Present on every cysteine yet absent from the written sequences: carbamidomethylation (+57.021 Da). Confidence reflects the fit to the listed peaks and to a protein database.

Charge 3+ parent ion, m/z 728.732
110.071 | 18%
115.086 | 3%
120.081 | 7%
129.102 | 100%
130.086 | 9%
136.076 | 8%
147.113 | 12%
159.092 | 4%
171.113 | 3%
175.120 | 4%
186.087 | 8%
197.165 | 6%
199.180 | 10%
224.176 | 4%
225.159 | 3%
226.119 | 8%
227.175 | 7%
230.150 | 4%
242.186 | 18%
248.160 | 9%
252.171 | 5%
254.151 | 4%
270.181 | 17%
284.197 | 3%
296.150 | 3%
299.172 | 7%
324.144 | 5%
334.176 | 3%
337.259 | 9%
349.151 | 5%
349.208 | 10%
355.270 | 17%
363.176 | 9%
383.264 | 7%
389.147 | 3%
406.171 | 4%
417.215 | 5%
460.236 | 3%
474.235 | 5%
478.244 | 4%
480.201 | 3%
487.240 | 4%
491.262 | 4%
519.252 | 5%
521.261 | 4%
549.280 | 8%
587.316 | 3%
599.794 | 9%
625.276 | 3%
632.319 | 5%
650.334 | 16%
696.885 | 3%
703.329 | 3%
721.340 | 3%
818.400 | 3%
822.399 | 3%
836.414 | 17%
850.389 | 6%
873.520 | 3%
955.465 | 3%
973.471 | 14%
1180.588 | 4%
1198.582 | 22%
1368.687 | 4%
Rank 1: LKLLGQYGLPQHWTAETTK
Match confidence: confident, 99%
Calculated mass: 2183.1739 Da | Intensity explained: 78% | Backbone bonds with an ion: 11 of 18 | Residues whose order the peaks leave open: L1-K2, L4-Y7, P10-Q11, T14-E16
Fragment matches: 147.113 -> y1, 248.160 -> y2, 349.208 -> y3, 650.334 -> y6, 836.414 -> y7, 973.471 -> y8, 487.240 -> y8 2+, 1198.582 -> y10, 599.794 -> y10 2+, 1368.687 -> y12, 242.186 -> b2, 355.270 -> b3, 873.520 -> b8, 129.102 -> y1-H2O, 130.086 -> y1-NH3, 230.150 -> y2-H2O, 460.236 -> y4-H2O, 632.319 -> y6-H2O, 818.400 -> y7-H2O, 955.465 -> y8-H2O, 224.176 -> b2-H2O, 225.159 -> b2-NH3, 337.259 -> b3-H2O, 171.113 -> internal LG, 186.087 -> internal GQ, 199.180 -> internal LL-CO, 226.119 -> internal PQ, 227.175 -> internal LL, 284.197 -> internal LLG, 296.150 -> internal HW-CO, 299.172 -> internal LGQ, 324.144 -> internal HW, 334.176 -> internal YGL, 349.151 -> internal GQY, 363.176 -> internal PQH, 406.171 -> internal GQYG, 721.340 -> internal PQHWTA, 110.071 -> H immonium, 136.076 -> Y immonium, 159.092 -> W immonium

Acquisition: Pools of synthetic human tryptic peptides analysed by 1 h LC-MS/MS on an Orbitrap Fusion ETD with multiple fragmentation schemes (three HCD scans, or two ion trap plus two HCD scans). Conditions of this sample: run type: standard. Fragmentation | HCD. Origin: chemical peptide synthesis.